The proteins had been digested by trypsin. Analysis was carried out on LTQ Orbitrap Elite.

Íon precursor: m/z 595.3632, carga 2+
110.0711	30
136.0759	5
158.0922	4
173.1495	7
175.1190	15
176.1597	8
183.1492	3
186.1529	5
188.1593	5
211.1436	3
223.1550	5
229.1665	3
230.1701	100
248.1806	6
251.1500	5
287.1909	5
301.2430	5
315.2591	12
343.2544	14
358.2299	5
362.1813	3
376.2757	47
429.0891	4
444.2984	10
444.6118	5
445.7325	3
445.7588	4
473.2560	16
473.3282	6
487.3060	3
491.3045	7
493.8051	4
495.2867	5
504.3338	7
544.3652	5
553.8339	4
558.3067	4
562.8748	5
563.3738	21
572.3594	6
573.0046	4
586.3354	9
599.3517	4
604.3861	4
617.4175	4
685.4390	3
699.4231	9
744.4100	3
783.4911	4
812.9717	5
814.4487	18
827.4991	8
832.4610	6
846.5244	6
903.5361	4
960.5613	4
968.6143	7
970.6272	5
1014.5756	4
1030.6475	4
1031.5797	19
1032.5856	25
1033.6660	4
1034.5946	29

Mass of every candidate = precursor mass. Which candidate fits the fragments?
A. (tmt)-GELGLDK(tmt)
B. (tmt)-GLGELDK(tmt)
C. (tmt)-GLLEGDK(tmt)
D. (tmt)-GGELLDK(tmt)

(tmt)-GGELLDK(tmt) (D).

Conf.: 0.99
Peak annotations: y_1 at 376.2757, y_2 at 491.3045, y_3 at 604.3861, y_5 at 846.5244, y_6 at 903.5361, b_1 at 287.1909, b_3 at 473.2560, b_4 at 586.3354, b_5 at 699.4231, b_6 at 814.4487, whole tag at 230.1701